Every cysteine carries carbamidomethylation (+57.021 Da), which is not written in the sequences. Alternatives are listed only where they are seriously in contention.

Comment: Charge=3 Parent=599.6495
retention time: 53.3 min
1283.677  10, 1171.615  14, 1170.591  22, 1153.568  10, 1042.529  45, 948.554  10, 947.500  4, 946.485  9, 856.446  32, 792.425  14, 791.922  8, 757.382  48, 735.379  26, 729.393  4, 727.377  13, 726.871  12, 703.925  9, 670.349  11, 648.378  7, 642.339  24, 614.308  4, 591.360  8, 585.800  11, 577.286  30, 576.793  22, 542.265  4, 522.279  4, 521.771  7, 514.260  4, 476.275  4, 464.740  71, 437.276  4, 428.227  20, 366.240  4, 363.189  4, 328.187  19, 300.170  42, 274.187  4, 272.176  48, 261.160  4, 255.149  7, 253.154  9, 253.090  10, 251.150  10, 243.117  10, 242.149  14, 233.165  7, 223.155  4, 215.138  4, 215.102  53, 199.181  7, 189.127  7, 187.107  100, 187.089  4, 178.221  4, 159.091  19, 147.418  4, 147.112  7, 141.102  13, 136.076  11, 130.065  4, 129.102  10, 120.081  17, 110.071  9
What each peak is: 147.11: y1, 363.19: y3, 476.28: y4, 670.35: y6, 757.38: y7, 856.45: y8, 1042.53: y9, 521.77: y9²⁺, 1170.59: y10, 585.80: y10²⁺, 1283.68: y11, 642.34: y11²⁺, 735.38: y12²⁺, 791.92: y13²⁺, 215.10: b2, 328.19: b3, 514.26: b4, 129.10: y1-H2O, 1153.57: y10-NH3, 576.79: y10-H2O²⁺, 577.29: y10-NH3²⁺, 726.87: y12-NH3²⁺, 187.11: a2, 215.14: int LT, 223.16: int HL-CO, 242.15: int IQ, 251.15: int HL, 272.18: int IW-CO, 300.17: int IW, 428.23: int WIQ, 614.31: int WIQW, 110.07: H immonium, 159.09: W immonium, 522.28: y9²⁺ 13C, 727.38: y12-NH3²⁺ 13C, 792.43: y13²⁺ 13C
Best match: DVIWIQWVSGHLTDK
Posterior probability: 99%
Molecular formula: C84H125N21O23
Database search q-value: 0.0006
Neutral mass: 1795.927 Da
Stretches of unproven order: D1-V2, G10-H11, T13-D14

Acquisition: Sample details: run type: standard; material: synthetic tryptic peptide pool. Acquired on Orbitrap Fusion ETD with HCD. Source: synthetic peptides.